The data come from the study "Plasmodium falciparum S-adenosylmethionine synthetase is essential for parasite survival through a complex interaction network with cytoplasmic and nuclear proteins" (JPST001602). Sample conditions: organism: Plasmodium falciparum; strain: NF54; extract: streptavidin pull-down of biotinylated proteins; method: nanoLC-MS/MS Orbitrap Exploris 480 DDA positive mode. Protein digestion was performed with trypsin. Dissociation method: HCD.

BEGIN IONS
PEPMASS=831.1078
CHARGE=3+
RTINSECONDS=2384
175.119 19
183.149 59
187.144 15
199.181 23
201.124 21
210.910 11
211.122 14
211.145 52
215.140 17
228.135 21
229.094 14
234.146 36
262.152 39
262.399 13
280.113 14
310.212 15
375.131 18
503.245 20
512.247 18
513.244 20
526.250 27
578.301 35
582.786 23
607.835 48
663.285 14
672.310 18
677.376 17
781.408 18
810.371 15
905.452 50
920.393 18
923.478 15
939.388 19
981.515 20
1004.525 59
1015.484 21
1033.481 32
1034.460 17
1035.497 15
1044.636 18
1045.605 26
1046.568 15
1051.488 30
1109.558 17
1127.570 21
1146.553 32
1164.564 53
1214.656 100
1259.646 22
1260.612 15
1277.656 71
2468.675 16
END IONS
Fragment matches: internal-LP-CO at 183.149; internal-TI-CO at 187.144; internal-LP at 211.145; internal-TI at 215.140; internal-NN at 229.094; y2 at 234.146; internal-PLV at 310.212; b9^2+ at 526.250; y5 at 578.301; b10^2+ at 582.786; y11^2+ at 607.835; y6 at 677.376; y8 at 905.452; b8-H2O at 920.393; y9 at 1004.525; b9-H2O at 1033.481; b9-NH3 at 1034.460; b9 at 1051.488; b10-H2O at 1146.553; b10 at 1164.564; y11 at 1214.656; b11-H2O at 1259.646; b11-NH3 at 1260.612; b11 at 1277.656
Best hit: EEQNQAHTILLPLVNNVMNVSK [90%]
Modified residues: none; Chemical formula: C107H179N31O35S; Calculated monoisotopic mass: 2490.2901 Da; Intensity explained: 62%; Bond coverage: 8 of 21; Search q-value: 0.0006; Measured neutral mass: 2490.302 Da; Stretches of unproven order: E1-I9, P12-L13, M18-V20, S21-K22